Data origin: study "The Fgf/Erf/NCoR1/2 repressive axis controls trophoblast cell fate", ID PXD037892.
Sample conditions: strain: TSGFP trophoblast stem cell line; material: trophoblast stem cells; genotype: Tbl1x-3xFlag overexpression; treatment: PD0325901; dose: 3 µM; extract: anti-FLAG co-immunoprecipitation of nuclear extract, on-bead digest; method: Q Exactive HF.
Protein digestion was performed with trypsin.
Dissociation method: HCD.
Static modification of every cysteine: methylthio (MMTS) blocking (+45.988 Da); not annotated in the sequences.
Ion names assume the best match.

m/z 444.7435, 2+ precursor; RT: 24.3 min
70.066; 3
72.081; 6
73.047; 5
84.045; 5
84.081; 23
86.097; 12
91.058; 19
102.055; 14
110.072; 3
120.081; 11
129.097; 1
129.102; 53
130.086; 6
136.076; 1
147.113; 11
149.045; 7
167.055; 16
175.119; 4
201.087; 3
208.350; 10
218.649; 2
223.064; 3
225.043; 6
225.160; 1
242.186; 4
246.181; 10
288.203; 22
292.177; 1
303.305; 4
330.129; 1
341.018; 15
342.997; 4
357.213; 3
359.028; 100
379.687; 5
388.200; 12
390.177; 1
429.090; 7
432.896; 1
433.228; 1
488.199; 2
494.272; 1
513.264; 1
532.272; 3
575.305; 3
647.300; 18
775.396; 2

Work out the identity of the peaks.
* 175.119 = y(1)+
* 288.203 = y(2)+
* 532.272 = y(4)+
* 647.300 = y(5)+
* 775.396 = y(6)+
* 388.200 = y(6)++
* 242.186 = b(2)+
* 357.213 = b(3)+
* 379.687 = y(6)-NH3++
* 225.160 = b(2)-NH3+
* 84.045 = imm. E-H2O
* 84.081 = imm. K-NH3
* 86.097 = imm. L/I
* 102.055 = imm. E

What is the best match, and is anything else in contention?
LKDEDLR (95%)

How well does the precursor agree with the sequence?
The calculated m/z is 444.7429, so the error is +1.4 ppm.